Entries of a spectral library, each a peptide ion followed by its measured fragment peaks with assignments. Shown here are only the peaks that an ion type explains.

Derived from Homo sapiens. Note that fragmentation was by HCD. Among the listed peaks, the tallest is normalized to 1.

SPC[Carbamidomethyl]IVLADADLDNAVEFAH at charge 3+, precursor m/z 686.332
  Peak: 110.072 / 0.31 Imm-H
  Peak: 120.082 / 0.44 Imm-F
  Peak: 133.044 / 0.27 Imm-C(cam)
  Peak: 156.078 / 1.00 y1
  Peak: 159.078 / 0.08 int. AD-28
  Peak: 186.089 / 0.07 int. NA
  Peak: 187.073 / 0.26 int. AD
  Peak: 201.125 / 0.33 int. DL-28
  Peak: 213.160 / 0.07 int. IV
  Peak: 227.116 / 0.41 y2
  Peak: 229.120 / 0.43 int. DL
  Peak: 230.078 / 0.08 int. DN
  Peak: 258.092 / 0.07 int. PC[Carbamidomethyl]
  Peak: 301.116 / 0.07 int. DNA
  Peak: 302.099 / 0.24 int. DAD
  Peak: 345.125 / 0.19 b3
  Peak: 371.176 / 0.09 int. PC[Carbamidomethyl]I
  Peak: 374.182 / 0.36 y3
  Peak: 458.209 / 0.38 b4
  Peak: 470.245 / 0.16 int. PC[Carbamidomethyl]IV
  Peak: 485.214 / 0.19 y4-18
  Peak: 503.227 / 0.39 y4
  Peak: 557.279 / 0.45 b5
  Peak: 602.296 / 0.35 y5
  Peak: 670.363 / 0.26 b6
  Peak: 673.330 / 0.24 y6
  Peak: 741.395 / 0.18 b7
  Peak: 787.373 / 0.22 y7
  Peak: 856.421 / 0.31 b8
  Peak: 885.379 / 0.08 y8-17
  Peak: 902.400 / 0.28 y8
  Peak: 1042.497 / 0.29 b10
Confidence: 99%

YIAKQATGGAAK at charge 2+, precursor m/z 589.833
  Peak: 129.103 / 1.00 y1-18
  Peak: 130.087 / 0.17 y1-17
  Peak: 136.076 / 0.32 Imm-Y
  Peak: 147.114 / 0.22 y1
  Peak: 200.141 / 0.28 y2-18
  Peak: 218.151 / 0.15 y2
  Peak: 249.161 / 0.73 a2
  Peak: 277.156 / 0.26 b2
  Peak: 403.233 / 0.06 y5
  Peak: 504.280 / 0.16 y6
  Peak: 575.317 / 0.24 y7
  Peak: 685.363 / 0.17 y8-18
  Peak: 686.356 / 0.35 y8-17
  Peak: 703.383 / 0.26 y8
  Peak: 831.475 / 0.15 y9
  Peak: 902.512 / 0.29 y10
Confidence: 99%

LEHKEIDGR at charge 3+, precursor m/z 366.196
  Peak: 110.072 / 0.33 Imm-H
  Peak: 112.087 / 0.01 Imm-R-17
  Peak: 158.093 / 0.06 y1-17
  Peak: 175.119 / 0.08 y1
  Peak: 215.115 / 0.08 y2-17
  Peak: 215.140 / 0.28 a2
  Peak: 225.124 / 0.02 b2-18
  Peak: 232.141 / 1.00 y2
  Peak: 243.134 / 0.06 b2
  Peak: 249.099 / 0.29 int. EH-18
  Peak: 266.161 / 0.07 int. HK
  Peak: 267.109 / 0.09 int. EH
  Peak: 330.142 / 0.02 y3-17
  Peak: 347.168 / 0.26 y3
  Peak: 359.199 / 0.03 y6(2+)
  Peak: 377.193 / 0.09 int. EHK-18
  Peak: 380.196 / 0.02 b3
  Peak: 395.205 / 0.06 int. EHK
  Peak: 427.729 / 0.17 y7(2+)
  Peak: 460.253 / 0.16 y4
  Peak: 483.248 / 0.06 y8-18(2+)
  Peak: 524.250 / 0.02 int. EHKE
  Peak: 571.288 / 0.12 y5-18
  Peak: 572.275 / 0.02 y5-17
  Peak: 589.296 / 0.41 y5
  Peak: 619.327 / 0.03 b5-18
  Peak: 717.391 / 0.32 y6
Confidence: 99%

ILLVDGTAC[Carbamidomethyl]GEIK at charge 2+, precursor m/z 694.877
  Peak: 102.055 / 0.09 Imm-E
  Peak: 129.102 / 0.04 y1-18
  Peak: 133.043 / 0.03 Imm-C(cam)
  Peak: 147.112 / 0.03 y1
  Peak: 185.164 / 0.28 int. LV-28
  Peak: 187.070 / 0.04 int. GE
  Peak: 199.180 / 0.69 a2
  Peak: 204.080 / 0.04 int. AC[Carbamidomethyl]-28
  Peak: 213.159 / 0.11 int. LV
  Peak: 227.175 / 1.00 b2
  Peak: 232.075 / 0.04 int. AC[Carbamidomethyl]
  Peak: 260.196 / 0.07 y2
  Peak: 340.257 / 0.28 b3
  Peak: 347.101 / 0.05 int. C[Carbamidomethyl]GE
  Peak: 446.260 / 0.03 y4
  Peak: 606.289 / 0.05 y5
  Peak: 629.321 / 0.16 y12-18(2+)
  Peak: 677.322 / 0.09 y6
  Peak: 686.356 / 0.50 precursor-17(2+)
  Peak: 778.371 / 0.03 y7
  Peak: 835.393 / 0.30 y8
  Peak: 950.420 / 0.52 y9
  Peak: 1049.490 / 0.30 y10
  Peak: 1162.570 / 0.20 y11
Confidence: 99%

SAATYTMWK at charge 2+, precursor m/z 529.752
  Peak: 74.060 / 0.04 Imm-T
  Peak: 84.081 / 0.13 Imm-K-17
  Peak: 104.053 / 0.04 Imm-M
  Peak: 115.087 / 0.03 int. AA-28
  Peak: 129.102 / 0.16 y1-18
  Peak: 130.086 / 0.09 y1-17
  Peak: 131.081 / 1.00 a2
  Peak: 136.075 / 0.63 Imm-Y
  Peak: 143.081 / 0.03 int. AA
  Peak: 145.097 / 0.07 int. AT-28
  Peak: 147.112 / 0.16 y1
  Peak: 159.076 / 0.82 b2
  Peak: 159.091 / 0.08 Imm-W
  Peak: 173.091 / 0.08 int. AT
  Peak: 230.113 / 0.13 b3
  Peak: 237.122 / 0.08 int. TY-28
  Peak: 247.107 / 0.02 int. TY-18
  Peak: 265.118 / 0.09 int. TY
  Peak: 313.150 / 0.04 b4-18
  Peak: 331.160 / 0.03 b4
  Peak: 333.191 / 0.24 y2
  Peak: 348.153 / 0.03 int. TYT-18
  Peak: 366.165 / 0.03 int. TYT
  Peak: 406.191 / 0.03 y6-18(2+)
  Peak: 441.710 / 0.06 y7-18(2+)
  Peak: 464.233 / 0.08 y3
  Peak: 521.239 / 0.03 precursor-17(2+)
  Peak: 565.279 / 0.12 y4
  Peak: 728.342 / 0.16 y5
  Peak: 829.388 / 0.16 y6
  Peak: 882.412 / 0.03 y7-18
  Peak: 900.426 / 0.19 y7
Confidence: 99%

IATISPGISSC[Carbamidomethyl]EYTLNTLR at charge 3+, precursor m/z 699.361
  Peak: 155.081 / 0.30 int. PG
  Peak: 157.133 / 0.12 a2
  Peak: 171.112 / 0.10 int. GI
  Peak: 173.128 / 0.13 int. IS-28
  Peak: 175.118 / 0.63 y1
  Peak: 185.128 / 0.36 b2
  Peak: 187.144 / 0.37 int. TI-28
  Peak: 197.128 / 0.09 int. TI-18
  Peak: 201.123 / 0.25 int. IS
  Peak: 215.138 / 0.27 int. TI
  Peak: 242.113 / 0.12 int. SPG
  Peak: 268.165 / 0.45 b3-18
  Peak: 286.175 / 0.26 b3
  Peak: 288.202 / 0.17 y2
  Peak: 290.079 / 0.09 int. C[Carbamidomethyl]E
  Peak: 355.195 / 0.34 int. ISPG
  Peak: 373.209 / 0.09 int. ATIS
  Peak: 389.252 / 0.09 y3
  Peak: 468.280 / 0.17 b5-18
  Peak: 486.287 / 0.11 b5
  Peak: 503.290 / 0.61 y4
  Peak: 616.375 / 0.62 y5
  Peak: 717.425 / 1.00 y6
  Peak: 735.437 / 0.11 b8-18
  Peak: 805.898 / 0.17 y14(2+)
  Peak: 806.395 / 0.26 y14(2+) M+1
  Peak: 880.489 / 0.92 y7
  Peak: 1009.531 / 0.52 y8
  Peak: 1343.624 / 0.33 y11
Confidence: 98%